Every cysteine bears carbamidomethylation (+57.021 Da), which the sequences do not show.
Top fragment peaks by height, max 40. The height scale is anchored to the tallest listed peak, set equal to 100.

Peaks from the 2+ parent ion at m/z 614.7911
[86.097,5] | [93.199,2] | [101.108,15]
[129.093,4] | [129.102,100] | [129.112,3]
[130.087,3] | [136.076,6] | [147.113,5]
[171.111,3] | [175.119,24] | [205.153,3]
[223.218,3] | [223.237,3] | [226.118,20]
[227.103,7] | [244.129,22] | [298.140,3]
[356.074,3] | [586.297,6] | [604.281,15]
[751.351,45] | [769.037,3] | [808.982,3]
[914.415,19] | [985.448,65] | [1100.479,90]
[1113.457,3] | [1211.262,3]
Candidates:
#1 KDAYFNWER (99%)
Mods: none
Formula: C57H77N15O16
Calculated monoisotopic mass: 1227.5673 Da
Mass error: +0.3 ppm
From protein: Small ribosomal subunit protein uS8 (rps8p, A0A060HD85)
Protein positions: 83-91
Organism: Nitrososphaera viennensis
Precursor neutral mass: 1227.568 Da
Residues the ladder does not order: N6-E8
Fragment annotation:
- y(1), 175.119
- y(4), 604.281
- y(5), 751.351
- y(6), 914.415
- y(7), 985.448
- y(8), 1100.479
- b(2), 244.129
- b(2)-H2O, 226.118
- b(2)-NH3, 227.103
- b(3)-NH3, 298.140
- a(1), 101.108
- R immonium, 129.112
- Y immonium, 136.076

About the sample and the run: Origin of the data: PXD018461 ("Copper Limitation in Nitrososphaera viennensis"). The origin of the sample is Nitrososphaera viennensis EN76. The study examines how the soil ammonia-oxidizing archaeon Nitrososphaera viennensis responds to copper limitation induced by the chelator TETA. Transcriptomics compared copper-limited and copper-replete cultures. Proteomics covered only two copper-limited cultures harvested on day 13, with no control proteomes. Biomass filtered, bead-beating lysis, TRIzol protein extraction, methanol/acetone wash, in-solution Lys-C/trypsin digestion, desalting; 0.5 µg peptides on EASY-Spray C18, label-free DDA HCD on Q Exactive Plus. Sample details: strain: EN76; material: cells; treatment: copper limitation (TETA chelator); time: 13 days; extract: TRIzol protein extract. Digestion protease: trypsin. The instrument used was Q Exactive Plus. The software merged each recognised isotope cluster into one peak at charge 1.